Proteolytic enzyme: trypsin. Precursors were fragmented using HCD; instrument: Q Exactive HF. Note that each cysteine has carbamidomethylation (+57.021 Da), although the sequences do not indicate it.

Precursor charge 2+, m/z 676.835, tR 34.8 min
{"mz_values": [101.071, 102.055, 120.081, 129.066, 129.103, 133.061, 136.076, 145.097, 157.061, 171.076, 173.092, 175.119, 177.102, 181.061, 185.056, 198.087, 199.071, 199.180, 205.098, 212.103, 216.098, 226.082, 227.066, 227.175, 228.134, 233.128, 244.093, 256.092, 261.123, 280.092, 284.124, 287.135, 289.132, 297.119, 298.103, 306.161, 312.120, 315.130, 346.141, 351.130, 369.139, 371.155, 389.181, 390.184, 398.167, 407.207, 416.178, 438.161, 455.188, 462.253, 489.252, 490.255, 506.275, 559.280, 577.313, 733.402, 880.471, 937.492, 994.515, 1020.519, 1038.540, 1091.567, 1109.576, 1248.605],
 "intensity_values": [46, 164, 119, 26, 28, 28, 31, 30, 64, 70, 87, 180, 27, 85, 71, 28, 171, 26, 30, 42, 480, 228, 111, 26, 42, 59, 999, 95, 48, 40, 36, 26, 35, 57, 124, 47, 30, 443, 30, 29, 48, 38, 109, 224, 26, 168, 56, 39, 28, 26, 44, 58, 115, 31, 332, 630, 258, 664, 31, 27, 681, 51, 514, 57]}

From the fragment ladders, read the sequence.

Given a precursor m/z of 676.835 and a charge of 2+, the neutral mass equals 1351.655 Da.

The y series goes from the C-terminus, and its starting value is water plus a proton (19.018):
y1 175.119: +156.101 = R
y2 306.161: +131.042 = M
y3 407.207: +101.046 = T
y4 506.275: +99.068 = V
y5 577.313: +71.038 = A
y ion 733.402: +156.089 = tentatively R, or G + V, order unknown
y ion 880.471: +147.069 = F
y ion 937.492: +57.021 = G
y ion 1038.540: +101.048 = T
y ion 1109.576: +71.036 = A
How far from the last y ion to MH+? 243.09 = tentatively D + Q, or E + N, or G + W, order unknown

With a proton (1.007) as the starting point, the b ladder from the N-terminus reads:
b2 244.093: +243.086 = tentatively D + Q, or E + N, or G + W, order unknown
b3 315.130: +71.037 = A
b4 416.178: +101.048 = T

These steps get as far as [gap 243.086]ATGF[gap 156.089]AVTMR, leaving the gaps open.

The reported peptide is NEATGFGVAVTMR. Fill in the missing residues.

243.086 = NE (calculated 243.086)
156.089 = GV (calculated 156.090)
Total: 1351.655 Da calculated, 1351.655 Da from the precursor.

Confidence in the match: 99%
Marked peaks: 175.119 [y1 +R], 306.161 [y2 +M], 407.207 [y3 +T], 506.275 [y4 +V], 577.313 [y5 +A], 733.402 [y7 +GV], 880.471 [y8 +F], 937.492 [y9 +G], 1038.540 [y10 +T], 1109.576 [y11 +A], 244.093 [b2 +NE], 315.130 [b3 +A], 416.178 [b4 +T], 289.132 [y2-NH3], 390.184 [y3-NH3], 489.252 [y4-NH3], 1091.567 [y11-H2O], 226.082 [b2-H2O], 227.066 [b2-NH3], 297.119 [b3-H2O], 298.103 [b3-NH3], 398.167 [b4-H2O], 455.188 [b5-H2O], 216.098 [a2], 287.135 [a3], 145.097 [internal AT-CO], 173.092 [internal AT], 177.102 [internal GF-CO], 205.098 [internal GF], 228.134 [internal GVA], 102.055 [E immonium], 120.081 [F immonium]